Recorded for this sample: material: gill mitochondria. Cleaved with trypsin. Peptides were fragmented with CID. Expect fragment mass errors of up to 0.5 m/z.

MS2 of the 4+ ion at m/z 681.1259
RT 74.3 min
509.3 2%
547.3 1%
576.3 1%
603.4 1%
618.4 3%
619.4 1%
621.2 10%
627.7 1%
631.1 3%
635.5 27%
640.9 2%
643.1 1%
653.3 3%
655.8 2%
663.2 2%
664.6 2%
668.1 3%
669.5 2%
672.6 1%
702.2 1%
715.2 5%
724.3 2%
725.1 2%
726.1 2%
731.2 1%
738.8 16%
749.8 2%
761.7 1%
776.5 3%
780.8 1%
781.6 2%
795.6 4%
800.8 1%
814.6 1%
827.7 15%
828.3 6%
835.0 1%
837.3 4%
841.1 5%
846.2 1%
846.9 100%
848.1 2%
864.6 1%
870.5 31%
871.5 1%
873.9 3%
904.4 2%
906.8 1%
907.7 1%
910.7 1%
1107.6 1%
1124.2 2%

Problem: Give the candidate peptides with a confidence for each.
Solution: IAGPGLAANHFFQIKPEQALAALESK, very strong

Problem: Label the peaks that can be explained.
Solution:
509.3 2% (?)
547.3 1% (?)
576.3 1% (?)
603.4 1% (?)
618.4 3% (y6)
619.4 1% (y6 M+1)
621.2 10% (?)
627.7 1% (?)
631.1 3% (?)
635.5 27% (?)
640.9 2% (?)
643.1 1% (?)
653.3 3% (?)
655.8 2% (?)
663.2 2% (?)
664.6 2% (?)
668.1 3% (?)
669.5 2% (?)
672.6 1% (?)
702.2 1% (?)
715.2 5% (?)
724.3 2% (?)
725.1 2% (?)
726.1 2% (?)
731.2 1% (?)
738.8 16% (y20+++)
749.8 2% (?)
761.7 1% (?)
776.5 3% (?)
780.8 1% (?)
781.6 2% (?)
795.6 4% (?)
800.8 1% (?)
814.6 1% (?)
827.7 15% (y23+++)
828.3 6% (?)
835.0 1% (?)
837.3 4% (y15++)
841.1 5% (?)
846.2 1% (?)
846.9 100% (y24+++)
848.1 2% (?)
864.6 1% (?)
870.5 31% (y25+++)
871.5 1% (?)
873.9 3% (?)
904.4 2% (?)
906.8 1% (?)
907.7 1% (?)
910.7 1% (?)
1107.6 1% (?)
1124.2 2% (?)

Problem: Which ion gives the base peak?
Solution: m/z 846.9 is identified as y24+++, representing the last 24 residues (GPGLAANHFFQIKPEQALAALESK), charge 3+.

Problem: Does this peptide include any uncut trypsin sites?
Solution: It has none.

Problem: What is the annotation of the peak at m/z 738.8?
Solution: The ion y20+++ gives the peak at m/z 738.8; it corresponds to the last 20 residues (AANHFFQIKPEQALAALESK), charge 3+.